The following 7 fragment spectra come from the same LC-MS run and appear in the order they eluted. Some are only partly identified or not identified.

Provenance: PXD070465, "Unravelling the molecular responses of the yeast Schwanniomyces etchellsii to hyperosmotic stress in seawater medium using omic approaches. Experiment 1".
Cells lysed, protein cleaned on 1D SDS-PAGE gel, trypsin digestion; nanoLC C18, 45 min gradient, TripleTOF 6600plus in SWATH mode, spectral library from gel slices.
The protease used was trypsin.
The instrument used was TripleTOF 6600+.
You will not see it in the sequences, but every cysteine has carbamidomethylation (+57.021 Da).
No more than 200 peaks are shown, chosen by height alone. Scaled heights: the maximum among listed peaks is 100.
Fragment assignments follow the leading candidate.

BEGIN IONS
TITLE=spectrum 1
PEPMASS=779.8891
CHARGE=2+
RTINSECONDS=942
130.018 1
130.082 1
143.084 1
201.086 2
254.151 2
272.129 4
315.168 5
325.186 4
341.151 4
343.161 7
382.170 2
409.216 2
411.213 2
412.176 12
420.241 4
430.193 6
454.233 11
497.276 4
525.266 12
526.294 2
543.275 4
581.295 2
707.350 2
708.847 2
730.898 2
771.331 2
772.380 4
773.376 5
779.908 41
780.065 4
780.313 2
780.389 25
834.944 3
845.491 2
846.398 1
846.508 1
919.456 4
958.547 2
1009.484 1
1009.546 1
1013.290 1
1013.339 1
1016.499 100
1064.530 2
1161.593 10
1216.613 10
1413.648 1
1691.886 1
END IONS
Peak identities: 143.084 = b2+, 201.086 = internal-AE, 272.129 = b3+, 315.168 = a4+, 343.161 = b4+, 412.176 = b5-H2O+, 430.193 = b5+, 525.266 = b6-H2O+, 543.275 = b6+, 708.847 = y12++, 772.380 = y6+, 919.456 = y7+, 1016.499 = y8+, 1216.613 = y10+
Ranking:
  AAEASIPFQSHCLK (prob. 99%)
Mass error: +1.7 ppm; Bonds covered: 7 of 13

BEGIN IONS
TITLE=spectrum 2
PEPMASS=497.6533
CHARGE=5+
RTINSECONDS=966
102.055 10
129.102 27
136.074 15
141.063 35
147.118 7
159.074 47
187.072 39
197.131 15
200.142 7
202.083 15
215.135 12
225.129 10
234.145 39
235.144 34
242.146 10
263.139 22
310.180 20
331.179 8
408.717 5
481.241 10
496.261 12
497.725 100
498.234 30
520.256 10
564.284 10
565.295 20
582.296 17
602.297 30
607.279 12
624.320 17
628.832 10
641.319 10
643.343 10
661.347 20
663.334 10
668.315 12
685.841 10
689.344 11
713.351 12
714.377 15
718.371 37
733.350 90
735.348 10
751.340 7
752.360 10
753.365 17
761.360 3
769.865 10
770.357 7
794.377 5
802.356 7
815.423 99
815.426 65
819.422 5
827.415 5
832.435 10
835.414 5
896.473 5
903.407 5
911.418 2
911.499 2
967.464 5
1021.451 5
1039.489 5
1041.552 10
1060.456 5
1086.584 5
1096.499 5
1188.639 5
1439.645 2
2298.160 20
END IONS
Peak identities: 102.055 = E immonium, 129.102 = y1-H2O+, 159.074 = a2+, 187.072 = b2+, 202.083 = internal-SN, 234.145 = y2+, 310.180 = y9+++, 331.179 = y6++, 565.295 = y11++, 643.343 = y6-H2O+, 661.347 = y6+, 718.371 = y7+, 769.865 = b14-H2O++, 770.357 = b14-NH3++, 815.423 = y15-NH3++, 815.426 = y8+, 835.414 = b15++, 1096.499 = b10-H2O+, 2298.160 = y21+
Ranking:
  GETGHIDKEFLQSNLPGPSKDSK (prob. 90%)
Mass error: +0.4 ppm; Bonds covered: 7 of 22

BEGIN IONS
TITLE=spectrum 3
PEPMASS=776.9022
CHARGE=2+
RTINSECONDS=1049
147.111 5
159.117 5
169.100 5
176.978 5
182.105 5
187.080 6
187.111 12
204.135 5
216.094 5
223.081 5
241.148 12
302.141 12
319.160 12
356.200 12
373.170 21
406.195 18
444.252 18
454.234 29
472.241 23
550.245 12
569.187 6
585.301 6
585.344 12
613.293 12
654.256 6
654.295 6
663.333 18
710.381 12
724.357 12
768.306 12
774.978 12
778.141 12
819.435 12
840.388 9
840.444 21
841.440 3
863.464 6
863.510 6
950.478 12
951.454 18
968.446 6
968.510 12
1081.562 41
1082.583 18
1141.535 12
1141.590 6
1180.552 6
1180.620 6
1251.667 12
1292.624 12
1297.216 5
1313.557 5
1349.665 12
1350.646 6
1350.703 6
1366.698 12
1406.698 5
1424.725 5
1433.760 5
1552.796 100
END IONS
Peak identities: 147.111 = y1+, 169.100 = b2-H2O+, 187.111 = b2+, 204.135 = y2+, 319.160 = y3+, 373.170 = b4+, 454.234 = b5-H2O+, 472.241 = b5+, 950.478 = y9-H2O+, 951.454 = y9-NH3+, 1081.562 = y10+, 1180.620 = y11+, 1251.667 = y12+, 1349.665 = b13+, 1366.698 = y13+, 1406.698 = b14+, 1552.796 = precursor+
Ranking:
  SVDAVIQGDHVLDGK (prob. 99%)
Mass error: +0.4 ppm; Bonds covered: 7 of 14

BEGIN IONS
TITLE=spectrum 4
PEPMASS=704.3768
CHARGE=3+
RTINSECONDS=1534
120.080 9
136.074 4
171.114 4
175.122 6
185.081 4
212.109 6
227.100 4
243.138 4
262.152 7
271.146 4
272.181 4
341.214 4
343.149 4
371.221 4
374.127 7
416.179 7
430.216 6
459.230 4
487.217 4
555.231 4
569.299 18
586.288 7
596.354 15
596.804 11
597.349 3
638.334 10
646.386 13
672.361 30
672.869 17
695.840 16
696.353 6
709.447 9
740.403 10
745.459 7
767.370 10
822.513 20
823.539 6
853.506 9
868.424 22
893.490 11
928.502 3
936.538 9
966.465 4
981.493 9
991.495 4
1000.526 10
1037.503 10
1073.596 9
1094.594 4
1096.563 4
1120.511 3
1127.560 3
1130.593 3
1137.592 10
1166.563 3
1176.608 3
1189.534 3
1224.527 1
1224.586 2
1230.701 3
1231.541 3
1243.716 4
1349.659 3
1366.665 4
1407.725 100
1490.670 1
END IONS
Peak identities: 120.080 = F immonium, 136.074 = Y immonium, 596.804 = y11++, 638.334 = y6+, 646.386 = b5+, 745.459 = b6+, 767.370 = y7+, 868.424 = y8+, 981.493 = y9+, 1243.716 = b11+, 1349.659 = y13-NH3+, 1366.665 = y13+
Ranking:
  LKQYIVSSPNLTEGMVGFK (prob. 90%)
Mass error: -2.2 ppm; Bonds covered: 7 of 18

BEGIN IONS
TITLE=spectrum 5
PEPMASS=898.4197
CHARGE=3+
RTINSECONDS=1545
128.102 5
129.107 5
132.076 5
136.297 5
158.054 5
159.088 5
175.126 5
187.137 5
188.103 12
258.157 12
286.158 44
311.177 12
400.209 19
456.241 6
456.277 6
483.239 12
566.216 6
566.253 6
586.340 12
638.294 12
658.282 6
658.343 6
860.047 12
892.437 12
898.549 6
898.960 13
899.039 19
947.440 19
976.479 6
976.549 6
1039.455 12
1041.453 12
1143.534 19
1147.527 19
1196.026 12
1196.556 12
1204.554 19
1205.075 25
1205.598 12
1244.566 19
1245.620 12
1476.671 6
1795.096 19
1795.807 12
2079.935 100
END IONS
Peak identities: 258.157 = a2+, 286.158 = b2+, 483.239 = b4-H2O+, 892.437 = precursor-H2O+++, 947.440 = y16++, 1143.534 = y10+, 1147.527 = y20++, 1196.026 = y21-NH3++, 1204.554 = y21++, 2079.935 = y18+
Ranking:
  VWNTIGECM[+15.9949]QTLTSHSDWVSAVR (prob. 60%)

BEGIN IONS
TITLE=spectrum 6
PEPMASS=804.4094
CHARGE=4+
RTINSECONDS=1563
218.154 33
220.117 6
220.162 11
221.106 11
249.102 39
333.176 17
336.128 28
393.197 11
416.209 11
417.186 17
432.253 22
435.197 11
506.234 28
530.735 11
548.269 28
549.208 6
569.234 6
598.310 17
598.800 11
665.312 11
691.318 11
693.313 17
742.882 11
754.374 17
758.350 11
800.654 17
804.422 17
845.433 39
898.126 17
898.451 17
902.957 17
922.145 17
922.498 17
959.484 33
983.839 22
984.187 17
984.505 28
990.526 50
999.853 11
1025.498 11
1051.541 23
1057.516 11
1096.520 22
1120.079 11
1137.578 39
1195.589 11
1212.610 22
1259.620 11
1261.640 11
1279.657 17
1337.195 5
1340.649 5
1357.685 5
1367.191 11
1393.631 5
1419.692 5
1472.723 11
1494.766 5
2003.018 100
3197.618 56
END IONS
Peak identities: 218.154 = y2+, 249.102 = b2-NH3+, 333.176 = y3+, 336.128 = b3-NH3+, 432.253 = y4+, 435.197 = b4-NH3+, 506.234 = b5-NH3+, 548.269 = b11-H2O++, 691.318 = b7-H2O+, 754.374 = b15-H2O++, 845.433 = y16++, 898.126 = y26+++, 902.957 = y17++, 959.484 = b19-H2O++, 983.839 = y29+++, 990.526 = y9+, 1051.541 = y20++, 1096.520 = b11-NH3+, 1120.079 = y21++, 1137.578 = y10+, 1195.589 = b12-NH3+, 1212.610 = b12+, 1261.640 = y12-H2O+, 1279.657 = y12+, 2003.018 = y19+
Ranking:
  QHSVAGEPGIHVPTDPEALAAFSTVRDVDAK (prob. 90%)
Mass error: +0.9 ppm; Bonds covered: 13 of 30

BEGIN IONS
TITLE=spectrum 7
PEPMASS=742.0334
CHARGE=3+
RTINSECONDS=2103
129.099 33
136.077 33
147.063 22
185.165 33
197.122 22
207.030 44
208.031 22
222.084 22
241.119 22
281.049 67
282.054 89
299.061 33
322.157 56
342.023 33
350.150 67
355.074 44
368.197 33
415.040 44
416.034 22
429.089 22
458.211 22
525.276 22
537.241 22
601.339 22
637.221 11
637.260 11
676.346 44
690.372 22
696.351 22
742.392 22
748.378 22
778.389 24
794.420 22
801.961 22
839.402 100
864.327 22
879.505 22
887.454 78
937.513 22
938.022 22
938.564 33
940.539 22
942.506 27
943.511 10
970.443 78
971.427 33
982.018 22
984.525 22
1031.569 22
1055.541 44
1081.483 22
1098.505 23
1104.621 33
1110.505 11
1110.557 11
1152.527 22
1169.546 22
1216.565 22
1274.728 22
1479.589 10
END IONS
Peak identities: 136.077 = Y immonium, 185.165 = a2+, 676.346 = y6+, 839.402 = y7+, 887.454 = b9+, 970.443 = y8+, 984.525 = b10+, 1055.541 = b11+, 1081.483 = y9-NH3+, 1098.505 = y9+, 1152.527 = y10-NH3+, 1169.546 = y10+
Ranking:
  LVGFLANGDPAAQMYANWTGK (prob. 90%)
Mass error: +0.0 ppm; Bonds covered: 7 of 20